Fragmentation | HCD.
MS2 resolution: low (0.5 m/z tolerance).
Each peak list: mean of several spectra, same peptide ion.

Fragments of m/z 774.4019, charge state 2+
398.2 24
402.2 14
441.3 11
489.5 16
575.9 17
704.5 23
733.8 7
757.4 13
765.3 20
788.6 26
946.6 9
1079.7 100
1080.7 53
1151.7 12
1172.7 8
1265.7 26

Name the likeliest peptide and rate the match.
GPQDAPGHWLITGAK 0.99

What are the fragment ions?
398.2: b_4
441.3: a_5
489.5: y_5
575.9: y_11++
765.3: precursor-H2O++
788.6: y_7
946.6: b_9
1079.7: y_10
1080.7: y_10 13C
1172.7: b_11
1265.7: y_12

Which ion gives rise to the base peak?
m/z 1079.7 is y_10: the last 10 residues (PGHWLITGAK), charge 1+.